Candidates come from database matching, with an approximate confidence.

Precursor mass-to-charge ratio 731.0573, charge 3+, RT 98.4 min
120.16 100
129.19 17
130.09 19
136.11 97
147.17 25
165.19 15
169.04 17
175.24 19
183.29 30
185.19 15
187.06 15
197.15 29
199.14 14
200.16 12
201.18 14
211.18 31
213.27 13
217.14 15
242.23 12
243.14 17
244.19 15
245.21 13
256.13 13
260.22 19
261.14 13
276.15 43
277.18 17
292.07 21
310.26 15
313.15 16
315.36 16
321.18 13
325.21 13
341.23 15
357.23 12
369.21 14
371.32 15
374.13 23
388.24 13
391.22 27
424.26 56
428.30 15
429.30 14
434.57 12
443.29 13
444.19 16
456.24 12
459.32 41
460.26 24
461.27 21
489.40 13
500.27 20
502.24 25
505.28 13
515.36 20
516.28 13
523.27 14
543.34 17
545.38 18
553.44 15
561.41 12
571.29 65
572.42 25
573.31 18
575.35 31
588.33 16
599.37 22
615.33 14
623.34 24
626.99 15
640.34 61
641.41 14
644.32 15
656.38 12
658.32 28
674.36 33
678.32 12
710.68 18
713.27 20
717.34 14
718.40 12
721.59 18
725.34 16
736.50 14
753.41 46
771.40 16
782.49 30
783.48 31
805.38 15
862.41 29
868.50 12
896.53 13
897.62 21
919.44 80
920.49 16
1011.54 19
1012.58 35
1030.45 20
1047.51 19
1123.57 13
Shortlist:
- (+26)-IGLNFSLPLYQGGMVNSQVK (confidence 90%)
Cleavages seen: 16 of 19
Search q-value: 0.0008
Precursor neutral mass: 2190.150 Da
Peak annotations:
| m/z | ion |
|---|---|
| 120.16 | F immonium |
| 136.11 | Y immonium |
| 919.44 | y9 |
| 571.29 | b5 |
| 640.34 | b6-H2O |
| 424.26 | b4 |
| 753.41 | b7-H2O |
| 674.36 | y6 |
| 575.35 | y5 |
| 862.41 | y8 |
| 197.15 | b2 |
| 658.32 | b6 |
| 572.42 | b5 iso1 |
| 147.17 | y1 |
| 374.13 | y3 |
| 461.27 | y4 |
| 1047.51 | y10 |
| 130.09 | y1-NH3 |
| 543.34 | a5 |
| 725.34 | precursor-H2O+++ |
| 771.40 | b7 |
| 444.19 | y4-NH3 |
| 920.49 | y9 iso1 |
| 310.26 | b3 |
| 805.38 | y7 |
| 641.41 | b6-H2O iso1 |
| 443.29 | y4-H2O |
| 357.23 | y3-NH3 |
| 868.50 | b8 |
| 656.38 | y6-H2O or b12-H2O++ |

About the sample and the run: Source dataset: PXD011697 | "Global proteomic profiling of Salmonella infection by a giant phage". Recorded for this sample: organism: Salmonella enterica serovar Typhimurium; material: cells; medium: M9CA medium with glucose. The sample was digested using trypsin. Measured on Orbitrap Fusion Lumos. Expect fragment mass errors of up to 0.5 m/z.